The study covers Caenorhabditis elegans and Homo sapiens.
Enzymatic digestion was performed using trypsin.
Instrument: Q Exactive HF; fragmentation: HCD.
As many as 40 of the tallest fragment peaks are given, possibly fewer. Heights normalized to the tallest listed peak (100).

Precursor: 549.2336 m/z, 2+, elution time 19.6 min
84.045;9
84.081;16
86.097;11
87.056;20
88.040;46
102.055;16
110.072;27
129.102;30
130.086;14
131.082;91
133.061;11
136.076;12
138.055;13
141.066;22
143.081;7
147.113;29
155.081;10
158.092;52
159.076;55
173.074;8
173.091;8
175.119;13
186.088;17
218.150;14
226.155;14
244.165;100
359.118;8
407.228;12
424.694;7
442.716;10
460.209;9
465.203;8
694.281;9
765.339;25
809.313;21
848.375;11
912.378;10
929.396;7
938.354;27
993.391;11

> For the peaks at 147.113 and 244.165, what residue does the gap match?
A difference of 97.052 is observed; it matches proline (P), residue mass 97.053.

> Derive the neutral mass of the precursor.
Multiplying (m/z − 1.00728) by 2 gives a neutral mass of 1096.453 Da.

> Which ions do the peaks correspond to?
y(1) +K 147.113, y(2) +P 244.165, y(3) +Y 407.228, y(6) +DEN 765.339, y(7) +M[+15.9949] 912.378, b(2) +NA 186.088, y(1)-18 129.102, y(1)-17 130.086, y(2)-18 226.155, y(7)-64 848.375, a(1) 87.056, a(2) 158.092, DEN internal 359.118, imm(E-18) 84.045, imm(K-17) 84.081, imm(D) 88.040, imm(E) 102.055, imm(Y) 136.076

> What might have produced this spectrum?
NAM[+15.9949]DENYPK
Chance of being right: 0.99
Other candidates: n/a

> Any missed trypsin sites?
No.